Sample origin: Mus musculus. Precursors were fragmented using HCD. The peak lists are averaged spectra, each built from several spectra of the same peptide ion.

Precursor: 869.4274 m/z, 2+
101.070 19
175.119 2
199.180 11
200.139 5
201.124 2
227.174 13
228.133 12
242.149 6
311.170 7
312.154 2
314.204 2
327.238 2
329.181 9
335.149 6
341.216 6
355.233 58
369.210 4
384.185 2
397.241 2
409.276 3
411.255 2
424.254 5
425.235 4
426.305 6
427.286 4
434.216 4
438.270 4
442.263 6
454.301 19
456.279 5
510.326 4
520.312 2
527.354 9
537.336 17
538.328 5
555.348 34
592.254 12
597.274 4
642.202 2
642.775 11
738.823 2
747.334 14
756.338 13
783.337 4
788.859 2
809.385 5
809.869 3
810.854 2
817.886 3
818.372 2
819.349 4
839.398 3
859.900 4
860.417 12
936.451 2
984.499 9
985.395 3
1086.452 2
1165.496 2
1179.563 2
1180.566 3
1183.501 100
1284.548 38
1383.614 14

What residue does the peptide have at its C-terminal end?
R, arginine.

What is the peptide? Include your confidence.
1) LLQVTPTDSGEYVC[Carbamidomethyl]R, 0.99

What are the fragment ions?
mz,ion
101.070,imm. Q
175.119,y_1
199.180,a_2
200.139,int QV-CO
201.124,int VT
227.174,b_2
228.133,int QV
242.149,int LQ
311.170,int QVT-H2O
327.238,a_3
329.181,int QVT
335.149,y_2
341.216,int LQV
355.233,b_3
426.305,a_4
434.216,y_3
442.263,int LQVT
454.301,b_4
527.354,a_5
537.336,b_5-H2O
538.328,b_5-NH3
555.348,b_5
592.254,y_10++
597.274,y_4
642.775,y_11++
747.334,y_13-H2O++
756.338,y_13++
783.337,y_6
860.417,precursor-H2O++
985.395,y_8
1086.452,y_9
1165.496,y_10-H2O
1183.501,y_10
1284.548,y_11
1383.614,y_12

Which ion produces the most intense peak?
The peak at m/z 1183.501 is y_10: the last 10 residues (PTDSGEYVCR), charge 1+.